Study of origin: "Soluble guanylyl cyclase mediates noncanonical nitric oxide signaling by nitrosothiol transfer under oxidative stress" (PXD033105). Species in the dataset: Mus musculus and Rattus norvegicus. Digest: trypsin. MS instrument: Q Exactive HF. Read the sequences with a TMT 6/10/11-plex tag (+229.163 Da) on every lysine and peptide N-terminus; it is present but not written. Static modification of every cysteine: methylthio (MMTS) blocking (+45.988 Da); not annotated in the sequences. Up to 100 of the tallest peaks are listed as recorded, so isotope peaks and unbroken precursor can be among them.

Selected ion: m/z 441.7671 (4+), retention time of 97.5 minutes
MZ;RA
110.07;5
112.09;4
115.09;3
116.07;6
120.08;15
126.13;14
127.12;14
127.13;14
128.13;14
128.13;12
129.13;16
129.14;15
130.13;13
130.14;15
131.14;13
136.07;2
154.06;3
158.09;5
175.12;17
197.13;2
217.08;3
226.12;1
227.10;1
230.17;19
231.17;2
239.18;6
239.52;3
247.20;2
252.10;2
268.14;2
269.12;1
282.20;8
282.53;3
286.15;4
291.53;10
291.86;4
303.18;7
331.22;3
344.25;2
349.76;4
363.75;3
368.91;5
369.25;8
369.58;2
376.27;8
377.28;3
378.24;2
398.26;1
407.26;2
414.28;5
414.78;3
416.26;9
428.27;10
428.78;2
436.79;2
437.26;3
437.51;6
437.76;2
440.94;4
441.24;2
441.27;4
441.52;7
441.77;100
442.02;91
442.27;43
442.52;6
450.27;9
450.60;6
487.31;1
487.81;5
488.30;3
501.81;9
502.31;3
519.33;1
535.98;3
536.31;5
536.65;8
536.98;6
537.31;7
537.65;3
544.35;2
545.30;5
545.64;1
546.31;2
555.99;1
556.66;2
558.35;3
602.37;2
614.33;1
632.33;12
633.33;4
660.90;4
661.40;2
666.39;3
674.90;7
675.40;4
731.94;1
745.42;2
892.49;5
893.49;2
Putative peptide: RKEFLSELQR
Probability correct: 0.99
Modifications: only the fixed ones | Chemical formula: C73[13C]8H136N20[15N]2O21 | Calculated monoisotopic mass: 1763.0459 Da | Error: -3.8 ppm | Share of listed intensity explained: 78% | Cleavages seen: 7 of 9 | Order not fixed by the main ion series: R1-E3
Ion assignments: 175.12 (y1), 303.18 (y2), 416.26 (y3), 545.30 (y4), 632.33 (y5), 745.42 (y6), 892.49 (y7), 436.79 (b3++), 291.53 (b3+++), 378.24 (b5+++), 407.26 (b6+++), 674.90 (b7++), 450.27 (b7+++), 158.09 (y1-NH3), 286.15 (y2-NH3), 614.33 (y5-H2O), 363.75 (b2-NH3++), 428.27 (b3-NH3++), 501.81 (b4-NH3++), 558.35 (b5-NH3++), 666.39 (b7-NH3++), 437.26 (precursor-H2O++++), 437.51 (precursor-NH3++++), 441.77 (precursor++++), 217.08 (internal SE), 487.31 (internal KE), 112.09 (R-NH3 immonium), 120.08 (F immonium), 230.17 (whole tag), 126.13 (reporter), 127.12 (reporter), 127.13 (reporter), 128.13 (reporter), 128.13 (reporter), 129.13 (reporter), 129.14 (reporter), 130.13 (reporter), 130.14 (reporter), 131.14 (reporter), 231.17 (whole tag M+1), 291.86 (b3+++ M+1), 428.78 (b3-NH3++ M+1), 437.76 (precursor-NH3++++ M+1), 442.02 (precursor++++ M+1), 442.27 (precursor++++ M+2), 442.52 (precursor++++ M+3), 450.60 (b7+++ M+1), 502.31 (b4-NH3++ M+1), 546.31 (y4 M+1), 633.33 (y5 M+1), 675.40 (b7++ M+1), 893.49 (y7 M+1)